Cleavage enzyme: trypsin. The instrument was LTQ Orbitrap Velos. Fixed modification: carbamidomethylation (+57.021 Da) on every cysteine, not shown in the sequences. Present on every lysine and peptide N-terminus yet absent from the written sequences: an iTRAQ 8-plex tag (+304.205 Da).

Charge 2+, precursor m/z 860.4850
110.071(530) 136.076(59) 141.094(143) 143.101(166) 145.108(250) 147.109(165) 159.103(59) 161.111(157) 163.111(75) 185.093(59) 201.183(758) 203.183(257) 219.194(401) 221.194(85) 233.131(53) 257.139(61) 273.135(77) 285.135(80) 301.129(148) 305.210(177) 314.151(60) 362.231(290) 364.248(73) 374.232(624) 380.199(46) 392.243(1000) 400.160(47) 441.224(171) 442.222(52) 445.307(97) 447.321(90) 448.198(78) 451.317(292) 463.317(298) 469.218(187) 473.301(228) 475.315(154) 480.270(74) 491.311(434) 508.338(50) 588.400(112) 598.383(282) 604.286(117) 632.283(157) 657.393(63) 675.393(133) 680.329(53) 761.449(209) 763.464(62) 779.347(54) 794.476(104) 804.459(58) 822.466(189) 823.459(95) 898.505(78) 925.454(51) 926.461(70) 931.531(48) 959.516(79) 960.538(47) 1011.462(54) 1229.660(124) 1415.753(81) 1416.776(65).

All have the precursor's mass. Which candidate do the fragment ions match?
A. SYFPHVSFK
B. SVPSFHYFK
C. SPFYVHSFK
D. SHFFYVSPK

(B)

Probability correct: 99%
What each peak is: 392.24 is b1; 110.07 is imm. H; 491.31 is b2; 463.32 is a2; 451.32 is y1; 598.38 is y2; 473.30 is b2-H2O; 761.45 is y3; 822.47 is b5; 469.22 is int PSFH; 305.21 is intact tag; 632.28 is int PSFHY; 301.13 is int HY; 675.39 is b4; 1229.66 is y7; 285.14 is int FH; 959.52 is b6; 448.20 is int FHY; 898.51 is y4; 273.14 is int HY-CO; 480.27 is b6^2+; 364.25 is a1; 657.39 is b4-H2O; 257.14 is int FH-CO; 136.08 is imm. Y; 185.09 is int PS; 804.46 is b5-H2O; 779.35 is int PSFHYF; 931.53 is a6